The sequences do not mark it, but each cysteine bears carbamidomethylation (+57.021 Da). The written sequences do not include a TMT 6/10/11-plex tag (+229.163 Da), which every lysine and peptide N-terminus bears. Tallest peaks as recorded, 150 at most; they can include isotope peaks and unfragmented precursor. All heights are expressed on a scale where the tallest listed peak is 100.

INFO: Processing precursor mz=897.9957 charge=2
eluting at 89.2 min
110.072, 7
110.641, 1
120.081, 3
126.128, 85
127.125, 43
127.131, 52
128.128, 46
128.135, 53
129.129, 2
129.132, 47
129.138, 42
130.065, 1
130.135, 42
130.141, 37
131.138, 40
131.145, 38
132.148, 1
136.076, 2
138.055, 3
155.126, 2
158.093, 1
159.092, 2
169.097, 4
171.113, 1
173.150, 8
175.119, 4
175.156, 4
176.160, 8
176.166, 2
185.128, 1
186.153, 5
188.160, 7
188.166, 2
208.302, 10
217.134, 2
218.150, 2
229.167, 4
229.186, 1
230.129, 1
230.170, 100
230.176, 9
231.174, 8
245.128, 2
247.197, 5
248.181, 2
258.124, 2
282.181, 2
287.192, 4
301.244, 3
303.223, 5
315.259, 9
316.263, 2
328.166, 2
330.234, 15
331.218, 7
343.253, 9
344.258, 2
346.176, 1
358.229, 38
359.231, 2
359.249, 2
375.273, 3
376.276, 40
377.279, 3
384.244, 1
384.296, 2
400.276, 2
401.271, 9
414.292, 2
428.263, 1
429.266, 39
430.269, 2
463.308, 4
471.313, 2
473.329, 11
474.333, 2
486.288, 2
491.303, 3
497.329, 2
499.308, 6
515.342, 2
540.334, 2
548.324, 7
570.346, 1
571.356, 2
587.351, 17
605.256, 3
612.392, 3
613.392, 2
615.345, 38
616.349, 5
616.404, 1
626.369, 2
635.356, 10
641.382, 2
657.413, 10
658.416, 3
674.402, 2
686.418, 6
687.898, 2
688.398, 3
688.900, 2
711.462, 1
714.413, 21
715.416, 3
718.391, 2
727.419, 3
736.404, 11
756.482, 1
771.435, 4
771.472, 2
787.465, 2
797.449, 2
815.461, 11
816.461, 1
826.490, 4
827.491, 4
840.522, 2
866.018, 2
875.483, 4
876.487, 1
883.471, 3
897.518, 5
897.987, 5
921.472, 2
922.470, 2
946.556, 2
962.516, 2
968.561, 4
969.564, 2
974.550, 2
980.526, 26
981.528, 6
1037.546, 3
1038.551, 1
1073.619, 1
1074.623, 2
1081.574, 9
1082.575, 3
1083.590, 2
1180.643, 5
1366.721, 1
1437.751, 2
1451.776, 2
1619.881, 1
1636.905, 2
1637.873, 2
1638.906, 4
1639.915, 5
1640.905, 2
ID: QAWVTPFTSGDK
Conf.: 99%
Competing matches: none
Calculated mass: 1793.9718 Da
Precursor mass error: +2.8 ppm
Intensity explained: 78%
Protein's organism: Homo sapiens
Neutral mass: 1793.977 Da
Interpreted peaks: 120.081 -> Imm-F; 126.128 -> tag reporter; 127.125 -> tag reporter; 127.131 -> tag reporter; 128.128 -> tag reporter; 128.135 -> tag reporter; 129.129 -> tag reporter; 129.132 -> tag reporter; 129.138 -> tag reporter; 130.135 -> tag reporter; 130.141 -> tag reporter; 131.138 -> tag reporter; 131.145 -> tag reporter; 132.148 -> tag reporter iso1; 159.092 -> Imm-W; 217.134 -> PF-CO internal; 230.129 -> AW-CO internal; 230.170 -> cleaved tag; 231.174 -> cleaved tag iso1; 245.128 -> PF internal; 258.124 -> AW internal; 328.166 -> TPF-H2O internal; 330.234 -> a1; 346.176 -> TPF internal; 358.229 -> b1; 359.231 -> b1 iso1; 359.249 -> y1-NH3; 376.276 -> y1; 377.279 -> y1 iso1; 401.271 -> a2; 429.266 -> b2; 430.269 -> b2 iso1; 491.303 -> y2; 548.324 -> y3; 587.351 -> a3; 605.256 -> PFTSGD internal; 615.345 -> b3; 616.349 -> b3 iso1; 635.356 -> y4; 686.418 -> a4; 714.413 -> b4; 715.416 -> b4 iso1; 718.391 -> y5-H2O; 736.404 -> y5; 787.465 -> a5; 797.449 -> b5-H2O; 815.461 -> b5; 816.461 -> b5 iso1; 883.471 -> y6; 897.987 -> prec²⁺; 962.516 -> y7-H2O; 980.526 -> y7; 981.528 -> y7 iso1; 1081.574 -> y8; 1082.575 -> y8 iso1; 1180.643 -> y9; 1366.721 -> y10; 1437.751 -> y11

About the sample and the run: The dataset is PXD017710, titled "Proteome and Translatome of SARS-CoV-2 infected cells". The sample material stems from Homo sapiens. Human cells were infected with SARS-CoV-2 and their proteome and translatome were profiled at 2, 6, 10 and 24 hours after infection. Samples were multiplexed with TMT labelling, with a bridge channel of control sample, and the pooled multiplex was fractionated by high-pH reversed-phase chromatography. The sample: run type: fraction series; material: cells; fraction: 7. Digest: trypsin. How were the spectra acquired? On Q Exactive HF, using HCD.